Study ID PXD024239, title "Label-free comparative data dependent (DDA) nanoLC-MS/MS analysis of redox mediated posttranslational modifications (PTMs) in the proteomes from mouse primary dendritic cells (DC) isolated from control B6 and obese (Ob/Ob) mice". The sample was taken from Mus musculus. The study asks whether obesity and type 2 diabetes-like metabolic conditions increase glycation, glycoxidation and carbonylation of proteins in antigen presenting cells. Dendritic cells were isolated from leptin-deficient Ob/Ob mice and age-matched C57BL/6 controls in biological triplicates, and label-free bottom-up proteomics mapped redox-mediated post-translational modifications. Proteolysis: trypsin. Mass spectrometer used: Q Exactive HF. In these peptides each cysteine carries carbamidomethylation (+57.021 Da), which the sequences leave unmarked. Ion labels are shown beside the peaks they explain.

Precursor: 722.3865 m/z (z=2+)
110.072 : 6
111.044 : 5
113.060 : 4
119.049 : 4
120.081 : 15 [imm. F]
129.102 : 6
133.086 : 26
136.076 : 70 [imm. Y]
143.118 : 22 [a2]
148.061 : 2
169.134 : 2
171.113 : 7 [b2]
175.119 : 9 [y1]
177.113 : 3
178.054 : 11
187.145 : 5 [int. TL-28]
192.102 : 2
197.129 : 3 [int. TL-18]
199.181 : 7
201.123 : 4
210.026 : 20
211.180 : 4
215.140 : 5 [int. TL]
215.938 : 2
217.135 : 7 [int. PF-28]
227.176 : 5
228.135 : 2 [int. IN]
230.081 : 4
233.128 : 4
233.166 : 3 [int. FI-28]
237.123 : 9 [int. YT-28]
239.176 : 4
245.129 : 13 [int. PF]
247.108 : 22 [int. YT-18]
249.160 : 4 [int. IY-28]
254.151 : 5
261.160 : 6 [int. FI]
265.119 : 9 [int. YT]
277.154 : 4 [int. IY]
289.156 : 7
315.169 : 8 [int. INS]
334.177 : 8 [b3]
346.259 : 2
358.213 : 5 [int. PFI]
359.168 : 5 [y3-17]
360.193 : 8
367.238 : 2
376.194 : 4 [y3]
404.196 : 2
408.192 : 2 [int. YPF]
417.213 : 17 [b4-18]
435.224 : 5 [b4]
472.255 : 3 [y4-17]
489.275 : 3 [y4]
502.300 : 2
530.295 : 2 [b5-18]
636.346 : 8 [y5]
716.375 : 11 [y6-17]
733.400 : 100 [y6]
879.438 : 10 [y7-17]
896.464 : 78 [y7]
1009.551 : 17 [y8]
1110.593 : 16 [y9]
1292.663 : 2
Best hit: GIYTLYPFINSR
Confidence: confident
Formula: C69H102N16O18; Precursor error: +1.8 ppm; Protein: RNA cytosine C(5)-methyltransferase NSUN2 (Nsun2, Q1HFZ0); Position in protein: 606-617; Organism: Mus musculus; Precursor neutral mass: 1442.758 Da